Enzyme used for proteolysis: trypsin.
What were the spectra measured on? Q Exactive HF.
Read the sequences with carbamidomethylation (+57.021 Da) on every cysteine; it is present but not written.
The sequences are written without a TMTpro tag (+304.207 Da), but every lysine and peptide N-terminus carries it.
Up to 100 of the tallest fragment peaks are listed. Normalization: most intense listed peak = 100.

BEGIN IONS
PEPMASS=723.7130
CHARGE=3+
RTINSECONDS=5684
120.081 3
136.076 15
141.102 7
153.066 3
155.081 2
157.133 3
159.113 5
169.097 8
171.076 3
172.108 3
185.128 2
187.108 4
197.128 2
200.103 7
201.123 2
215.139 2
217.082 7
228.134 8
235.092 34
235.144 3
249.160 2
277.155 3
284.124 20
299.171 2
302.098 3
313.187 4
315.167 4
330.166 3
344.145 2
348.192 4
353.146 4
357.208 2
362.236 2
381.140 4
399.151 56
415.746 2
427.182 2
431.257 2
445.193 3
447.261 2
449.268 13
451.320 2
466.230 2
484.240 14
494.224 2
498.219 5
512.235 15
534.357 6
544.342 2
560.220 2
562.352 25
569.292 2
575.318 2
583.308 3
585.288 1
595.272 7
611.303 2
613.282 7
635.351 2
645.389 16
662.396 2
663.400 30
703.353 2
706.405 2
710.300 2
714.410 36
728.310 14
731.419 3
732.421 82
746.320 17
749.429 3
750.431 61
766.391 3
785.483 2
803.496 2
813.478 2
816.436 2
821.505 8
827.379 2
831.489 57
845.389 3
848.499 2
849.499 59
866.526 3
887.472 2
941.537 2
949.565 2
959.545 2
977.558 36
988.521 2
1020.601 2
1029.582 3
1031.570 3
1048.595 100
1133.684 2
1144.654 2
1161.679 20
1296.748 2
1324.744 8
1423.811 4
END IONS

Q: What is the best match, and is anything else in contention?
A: GSITSVQAIYVPADDLTD (almost certain)

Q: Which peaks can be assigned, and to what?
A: 1048.595 is b8, 732.421 is b5-H2O, 750.431 is b5, 849.499 is b6, 831.489 is b6-H2O, 399.151 is internal PADD, 977.558 is b7, 235.092 is y2, 663.400 is b4, 562.352 is b3, 284.124 is internal PAD, 1161.679 is b9, 746.320 is y7, 645.389 is b4-H2O, 512.235 is internal PADDL, 136.076 is imm Y, 728.310 is y7-H2O, 449.268 is b2, 169.097 is internal PA, 821.505 is a6, 228.134 is internal VQ, 1324.744 is b10, 613.282 is internal PADDLT, 200.103 is internal QA, 217.082 is y2-H2O, 141.102 is internal PA-CO, 534.357 is a3, 159.113 is internal SV-CO, 348.192 is internal AIY, 313.187 is internal QAI, 1423.811 is b11, 315.167 is internal SVQ, 187.108 is internal SV, 1031.570 is b8-NH3, 277.155 is internal IY, 172.108 is internal QA-CO, 445.193 is y4-H2O, 845.389 is y8, 302.098 is internal ADD, 157.133 is internal AI-CO, 330.166 is y3-H2O, 344.145 is internal DDL, 1020.601 is a8, 249.160 is internal IY-CO, 215.139 is internal IT, 299.171 is internal VQA, 959.545 is b7-H2O, 201.123 is internal SI, 185.128 is internal AI, 544.342 is b3-H2O, 431.257 is b2-H2O, 447.261 is internal AIYV, 560.220 is y5-H2O, 1133.684 is a9, 827.379 is y8-H2O, 197.128 is internal VP, 949.565 is a7, 362.236 is b1, 1144.654 is b9-NH3, 1296.748 is a10

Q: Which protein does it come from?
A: ATP synthase F(1) complex catalytic subunit beta, mitochondrial (Atp5f1b, P10719), residues 352 to 369 (not unique: other genes encoding it, 1).

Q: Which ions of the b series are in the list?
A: b1, b2, b3, b4, b5, b6, b7, b8, b9, b10 and b11.

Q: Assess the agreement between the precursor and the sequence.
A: theoretical_mz=723.7131; error=-0.1 ppm.